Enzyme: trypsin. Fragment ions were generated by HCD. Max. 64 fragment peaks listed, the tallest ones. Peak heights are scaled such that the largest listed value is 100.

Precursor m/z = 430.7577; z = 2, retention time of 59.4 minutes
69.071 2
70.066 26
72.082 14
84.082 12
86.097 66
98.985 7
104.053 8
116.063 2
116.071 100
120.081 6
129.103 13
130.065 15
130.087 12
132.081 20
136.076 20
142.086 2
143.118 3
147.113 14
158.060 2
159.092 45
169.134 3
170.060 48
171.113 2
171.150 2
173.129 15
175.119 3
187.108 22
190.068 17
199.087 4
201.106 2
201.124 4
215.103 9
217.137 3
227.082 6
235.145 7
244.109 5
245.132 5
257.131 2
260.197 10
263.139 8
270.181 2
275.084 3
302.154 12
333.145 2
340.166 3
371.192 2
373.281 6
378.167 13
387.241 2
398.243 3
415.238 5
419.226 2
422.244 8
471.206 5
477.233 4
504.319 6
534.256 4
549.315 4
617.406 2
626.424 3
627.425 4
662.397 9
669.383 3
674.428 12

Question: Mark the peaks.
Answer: y1 147.113 | y2 260.197 | y3 373.281 | y4 504.319 | y5 617.406 | y6 674.428 | b2 244.109 | y1-H2O 129.103 | y1-NH3 130.087 | precursor-NH3++ 422.244 | internal GIM 302.154 | internal GIML 415.238 | Imm-K-NH3 84.082 | Imm-L/I 86.097 | Imm-M 104.053 | Imm-W 159.092

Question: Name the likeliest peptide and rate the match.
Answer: WGIMLLK
Probability correct: 0.99

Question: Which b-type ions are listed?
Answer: b2.

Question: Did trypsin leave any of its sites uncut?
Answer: It has none.

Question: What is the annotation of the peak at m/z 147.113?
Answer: Assignment for m/z 147.113: y1, i.e. the last residue (K), charge 1+.